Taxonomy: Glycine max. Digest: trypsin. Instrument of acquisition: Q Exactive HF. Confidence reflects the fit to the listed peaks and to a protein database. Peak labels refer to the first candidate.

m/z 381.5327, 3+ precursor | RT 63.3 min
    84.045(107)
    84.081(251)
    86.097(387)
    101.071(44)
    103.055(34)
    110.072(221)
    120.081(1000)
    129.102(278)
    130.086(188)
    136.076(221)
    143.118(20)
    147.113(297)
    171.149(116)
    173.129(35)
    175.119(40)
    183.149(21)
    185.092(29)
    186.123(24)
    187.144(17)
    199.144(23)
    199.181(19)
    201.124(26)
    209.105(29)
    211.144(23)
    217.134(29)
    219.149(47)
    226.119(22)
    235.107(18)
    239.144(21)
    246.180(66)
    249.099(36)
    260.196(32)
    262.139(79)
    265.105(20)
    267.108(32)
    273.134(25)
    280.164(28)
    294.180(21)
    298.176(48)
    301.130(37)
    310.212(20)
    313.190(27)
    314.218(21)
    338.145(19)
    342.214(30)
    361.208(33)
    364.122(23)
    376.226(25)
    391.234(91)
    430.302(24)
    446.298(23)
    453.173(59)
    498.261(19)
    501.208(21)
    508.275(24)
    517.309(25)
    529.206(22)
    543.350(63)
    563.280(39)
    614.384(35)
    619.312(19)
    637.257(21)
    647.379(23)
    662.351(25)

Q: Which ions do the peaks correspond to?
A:
- y1, 147.113
- y2, 246.180
- y4, 446.298
- y5, 543.350
- y6, 614.384
- y7++, 376.226
- y9++, 498.261
- b4, 529.206
- b4++, 265.105
- y1-H2O, 129.102
- y1-NH3, 130.086
- a2, 235.107
- a4, 501.208
- int. SL-CO, 173.129
- int. PS, 185.092
- int. SL, 201.124
- int. HA, 209.105
- int. EH-H2O, 249.099
- int. EH, 267.108
- int. PSL-H2O, 280.164
- int. PSL, 298.176
- int. EHA, 338.145
- int. DEHA, 453.173
- Imm-E-H2O, 84.045
- Imm-K-NH3, 84.081
- Imm-L/I, 86.097
- Imm-H, 110.072
- Imm-F, 120.081

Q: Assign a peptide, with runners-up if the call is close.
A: FDEHAPSLVK (prob. 99%)

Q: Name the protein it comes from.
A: REF/SRPP-like protein (LOC100499806, I1K3L8), residues 93 to 102; number of other genes with the same peptide: 1.

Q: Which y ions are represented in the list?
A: y1, y2, y4, y5, y6, y7 and y9.

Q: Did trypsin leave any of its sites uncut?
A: Zero missed sites.